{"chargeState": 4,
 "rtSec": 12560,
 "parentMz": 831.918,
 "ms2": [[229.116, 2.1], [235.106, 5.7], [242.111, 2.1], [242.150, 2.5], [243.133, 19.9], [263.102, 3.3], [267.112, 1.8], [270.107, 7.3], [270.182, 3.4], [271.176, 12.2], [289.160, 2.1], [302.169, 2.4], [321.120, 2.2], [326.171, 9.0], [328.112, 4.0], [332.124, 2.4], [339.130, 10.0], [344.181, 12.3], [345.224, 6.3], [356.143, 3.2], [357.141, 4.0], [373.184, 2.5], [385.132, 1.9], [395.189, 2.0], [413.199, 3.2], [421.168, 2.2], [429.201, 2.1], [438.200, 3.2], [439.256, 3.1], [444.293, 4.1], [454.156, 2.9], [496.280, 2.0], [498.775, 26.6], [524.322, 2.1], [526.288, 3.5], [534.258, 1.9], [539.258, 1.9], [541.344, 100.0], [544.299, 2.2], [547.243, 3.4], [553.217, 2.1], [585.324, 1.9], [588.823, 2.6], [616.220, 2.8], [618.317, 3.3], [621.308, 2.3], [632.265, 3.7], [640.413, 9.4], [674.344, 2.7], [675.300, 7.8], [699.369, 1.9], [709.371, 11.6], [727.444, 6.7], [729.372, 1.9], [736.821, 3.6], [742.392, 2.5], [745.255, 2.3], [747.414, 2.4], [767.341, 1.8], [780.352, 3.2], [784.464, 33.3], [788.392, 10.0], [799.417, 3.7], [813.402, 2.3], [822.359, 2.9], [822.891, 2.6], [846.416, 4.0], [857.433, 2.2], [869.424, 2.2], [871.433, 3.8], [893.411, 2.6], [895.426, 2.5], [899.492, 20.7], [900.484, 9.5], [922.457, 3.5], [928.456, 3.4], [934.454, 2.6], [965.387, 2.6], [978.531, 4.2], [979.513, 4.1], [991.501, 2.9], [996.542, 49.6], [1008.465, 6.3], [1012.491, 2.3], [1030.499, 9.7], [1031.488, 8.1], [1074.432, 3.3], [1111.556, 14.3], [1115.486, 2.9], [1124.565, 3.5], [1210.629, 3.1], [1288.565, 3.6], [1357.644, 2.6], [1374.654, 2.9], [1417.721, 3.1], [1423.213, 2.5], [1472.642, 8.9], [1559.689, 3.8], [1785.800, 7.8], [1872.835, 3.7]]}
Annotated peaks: {"229.116": "int. LD", "243.133": "b(2)", "270.107": "int. PDG", "270.182": "int. VGL", "271.176": "y(5)++", "302.169": "int. TLS", "326.171": "b(3)-H2O", "328.112": "int. DPD", "344.181": "b(3)", "345.224": "y(3)", "356.143": "int. PEE", "357.141": "int. PDGS", "385.132": "int. DPDG", "439.256": "b(4)-H2O", "444.293": "y(4)", "498.775": "y(10)++", "524.322": "y(5)-NH3", "526.288": "b(5)-H2O", "541.344": "y(5)", "544.299": "b(5)", "640.413": "y(6)", "727.444": "y(7)", "784.464": "y(8)", "895.426": "y(24)+++", "899.492": "y(9)", "978.531": "y(10)-H2O", "979.513": "y(10)-NH3", "996.542": "y(10)", "1008.465": "b(17)++", "1111.556": "y(11)", "1210.629": "y(12)", "1288.565": "b(11)"}
Best match: LETLSPEEMEELEKELDVVDPDGSVPVGLR
Posterior probability: 99%
Other contenders: n/a
PTMs: none
Formula: C143H234N34O54S
Monoisotopic mass: 3323.6330 Da
Explained intensity: 61%
Source protein: Leiomodin-1 (LMOD1, P29536)
Organism: Homo sapiens
Neutral mass: 3323.643 Da
Residues whose order the peaks leave open: L1-E2, L4-S5, E7-E11, L12-D17, G28-R30

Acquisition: This one is from Homo sapiens. Sample details: material: saphenous vein tissue; clinical group: varicose vein; extract: 4 M guanidine hydrochloride extract. The experiment used HCD for fragmentation.